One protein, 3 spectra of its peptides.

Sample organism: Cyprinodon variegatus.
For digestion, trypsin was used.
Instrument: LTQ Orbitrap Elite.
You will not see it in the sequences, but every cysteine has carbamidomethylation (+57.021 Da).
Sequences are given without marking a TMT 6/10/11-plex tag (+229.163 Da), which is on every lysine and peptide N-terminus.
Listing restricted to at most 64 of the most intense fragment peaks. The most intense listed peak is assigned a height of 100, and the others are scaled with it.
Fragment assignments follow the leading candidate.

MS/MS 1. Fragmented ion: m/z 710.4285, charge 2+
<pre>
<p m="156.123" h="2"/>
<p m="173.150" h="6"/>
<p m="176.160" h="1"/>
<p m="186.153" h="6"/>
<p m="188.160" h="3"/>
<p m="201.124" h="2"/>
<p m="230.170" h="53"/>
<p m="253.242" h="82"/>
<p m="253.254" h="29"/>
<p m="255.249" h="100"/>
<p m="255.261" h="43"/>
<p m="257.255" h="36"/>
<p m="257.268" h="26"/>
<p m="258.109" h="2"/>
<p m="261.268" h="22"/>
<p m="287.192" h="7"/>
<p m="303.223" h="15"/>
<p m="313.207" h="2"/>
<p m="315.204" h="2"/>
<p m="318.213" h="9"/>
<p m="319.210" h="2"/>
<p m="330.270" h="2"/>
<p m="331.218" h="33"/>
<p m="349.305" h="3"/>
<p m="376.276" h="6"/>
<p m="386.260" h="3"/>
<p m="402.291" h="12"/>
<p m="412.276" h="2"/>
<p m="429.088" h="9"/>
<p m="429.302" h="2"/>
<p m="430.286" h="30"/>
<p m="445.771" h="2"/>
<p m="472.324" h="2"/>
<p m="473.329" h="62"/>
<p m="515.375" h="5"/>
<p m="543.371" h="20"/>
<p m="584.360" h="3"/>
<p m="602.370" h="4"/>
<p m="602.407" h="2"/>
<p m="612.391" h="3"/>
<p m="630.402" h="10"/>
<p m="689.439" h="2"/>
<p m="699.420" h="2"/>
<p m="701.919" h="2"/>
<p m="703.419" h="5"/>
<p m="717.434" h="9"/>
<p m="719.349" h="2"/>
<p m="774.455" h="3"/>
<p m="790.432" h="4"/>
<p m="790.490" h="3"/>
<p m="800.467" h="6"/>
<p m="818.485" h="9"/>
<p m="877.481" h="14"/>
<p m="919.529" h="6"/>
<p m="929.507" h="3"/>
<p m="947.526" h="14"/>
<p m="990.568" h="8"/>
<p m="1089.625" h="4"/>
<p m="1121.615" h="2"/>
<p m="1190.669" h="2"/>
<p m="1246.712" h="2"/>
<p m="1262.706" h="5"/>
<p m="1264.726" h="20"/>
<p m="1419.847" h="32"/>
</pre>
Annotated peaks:
376.276 → y1
473.329 → y2
602.370 → y3
703.419 → y4
877.481 → y6
990.568 → y7
331.218 → b1
430.286 → b2
543.371 → b3
630.402 → b4
717.434 → b5
818.485 → b6
947.526 → b7
584.360 → y3-H2O
412.276 → b2-H2O
612.391 → b4-H2O
699.420 → b5-H2O
800.467 → b6-H2O
929.507 → b7-H2O
303.223 → a1
402.291 → a2
515.375 → a3
602.407 → a4
689.439 → a5
790.490 → a6
919.529 → a7
701.919 → p-NH3++
1419.847 → p
230.170 → whole tag
Sequences that fit:
1. TVLSSTEPK | 99%

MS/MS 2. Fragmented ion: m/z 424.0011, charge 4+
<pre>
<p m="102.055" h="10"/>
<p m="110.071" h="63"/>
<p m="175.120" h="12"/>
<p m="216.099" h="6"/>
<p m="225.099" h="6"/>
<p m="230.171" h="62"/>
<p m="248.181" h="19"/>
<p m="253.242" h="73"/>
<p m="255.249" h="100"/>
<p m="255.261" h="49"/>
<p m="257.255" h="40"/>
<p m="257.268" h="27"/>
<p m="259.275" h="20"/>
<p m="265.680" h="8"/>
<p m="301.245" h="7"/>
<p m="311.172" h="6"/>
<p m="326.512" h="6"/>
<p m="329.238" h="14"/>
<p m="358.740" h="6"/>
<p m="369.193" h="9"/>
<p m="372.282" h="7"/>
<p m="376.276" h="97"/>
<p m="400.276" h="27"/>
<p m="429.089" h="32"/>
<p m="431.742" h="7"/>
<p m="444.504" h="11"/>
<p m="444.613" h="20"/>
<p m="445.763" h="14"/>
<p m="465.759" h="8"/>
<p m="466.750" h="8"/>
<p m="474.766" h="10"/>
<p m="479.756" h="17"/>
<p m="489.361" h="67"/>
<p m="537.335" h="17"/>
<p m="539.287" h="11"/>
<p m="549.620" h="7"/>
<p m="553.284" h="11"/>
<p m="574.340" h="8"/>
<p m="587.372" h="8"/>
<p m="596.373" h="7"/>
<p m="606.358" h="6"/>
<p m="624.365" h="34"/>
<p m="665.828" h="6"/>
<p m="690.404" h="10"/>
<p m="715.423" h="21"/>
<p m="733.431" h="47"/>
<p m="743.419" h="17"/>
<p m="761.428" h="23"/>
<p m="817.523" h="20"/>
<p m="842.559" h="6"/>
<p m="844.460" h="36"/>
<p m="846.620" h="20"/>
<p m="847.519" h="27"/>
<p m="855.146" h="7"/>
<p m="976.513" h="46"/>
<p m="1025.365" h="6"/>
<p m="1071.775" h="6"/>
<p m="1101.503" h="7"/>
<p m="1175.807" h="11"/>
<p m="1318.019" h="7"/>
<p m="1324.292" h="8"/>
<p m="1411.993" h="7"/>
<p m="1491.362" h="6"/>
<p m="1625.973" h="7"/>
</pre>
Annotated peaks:
376.276 → y1
489.361 → y2
329.238 → b1
400.276 → b2
537.335 → b3
624.365 → b4
761.428 → b5
431.742 → b6++
976.513 → b7
553.284 → b8++
369.193 → b8+++
606.358 → b4-H2O
743.419 → b5-H2O
844.460 → b6-H2O
479.756 → b7-H2O++
301.245 → a1
372.282 → a2
596.373 → a4
733.431 → a5
102.055 → Imm-E
110.071 → Imm-H
230.171 → whole tag
Sequences that fit:
1. VAHSHTNEVIK | 99%

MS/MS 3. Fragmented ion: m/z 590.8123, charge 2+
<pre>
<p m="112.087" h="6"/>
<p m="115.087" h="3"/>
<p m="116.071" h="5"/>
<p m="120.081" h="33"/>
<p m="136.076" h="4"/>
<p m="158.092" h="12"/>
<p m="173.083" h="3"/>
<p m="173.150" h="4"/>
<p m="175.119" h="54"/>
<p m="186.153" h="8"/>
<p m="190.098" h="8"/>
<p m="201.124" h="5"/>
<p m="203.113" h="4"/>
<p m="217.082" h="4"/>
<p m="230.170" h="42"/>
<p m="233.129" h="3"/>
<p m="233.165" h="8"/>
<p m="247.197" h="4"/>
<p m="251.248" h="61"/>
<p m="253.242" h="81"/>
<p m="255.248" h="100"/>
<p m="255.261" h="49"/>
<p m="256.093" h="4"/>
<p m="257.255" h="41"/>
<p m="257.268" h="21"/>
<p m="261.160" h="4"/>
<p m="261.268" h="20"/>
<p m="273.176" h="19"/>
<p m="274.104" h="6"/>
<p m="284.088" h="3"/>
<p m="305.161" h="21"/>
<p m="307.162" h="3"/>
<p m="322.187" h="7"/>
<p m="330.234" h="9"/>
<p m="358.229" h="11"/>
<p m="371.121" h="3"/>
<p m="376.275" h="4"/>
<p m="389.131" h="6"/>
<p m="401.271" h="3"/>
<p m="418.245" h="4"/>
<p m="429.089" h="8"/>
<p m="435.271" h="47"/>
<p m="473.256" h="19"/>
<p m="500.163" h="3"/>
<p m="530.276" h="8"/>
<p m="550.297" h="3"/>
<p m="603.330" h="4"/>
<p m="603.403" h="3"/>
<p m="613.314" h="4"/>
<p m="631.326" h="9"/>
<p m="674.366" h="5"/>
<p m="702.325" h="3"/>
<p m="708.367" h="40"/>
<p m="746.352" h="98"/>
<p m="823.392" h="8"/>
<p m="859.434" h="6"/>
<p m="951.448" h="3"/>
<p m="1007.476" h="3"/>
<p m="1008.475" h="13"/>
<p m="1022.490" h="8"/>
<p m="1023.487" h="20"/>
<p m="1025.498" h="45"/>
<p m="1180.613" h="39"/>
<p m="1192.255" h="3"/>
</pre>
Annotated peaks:
175.119 → y1
322.187 → y2
435.271 → y3
550.297 → y4
708.367 → y6
823.392 → y7
358.229 → b1
473.256 → b2
530.276 → b3
631.326 → b4
746.352 → b5
859.434 → b6
158.092 → y1-NH3
305.161 → y2-NH3
418.245 → y3-NH3
613.314 → b4-H2O
330.234 → a1
603.330 → a4
1180.613 → p
256.093 → int(DGT-H2O)
274.104 → int(DGT)
389.131 → int(DGTD)
112.087 → Imm-R-NH3
120.081 → Imm-F
230.170 → whole tag
Sequences that fit:
1. QDGTDLFR | 99%

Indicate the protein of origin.
aromatase (A0A3Q2D765).

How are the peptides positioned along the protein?
QDGTDLFR (67-74), TVLSSTEPK (107-115), VAHSHTNEVIK (258-268).

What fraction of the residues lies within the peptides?
28/515 residues (5%).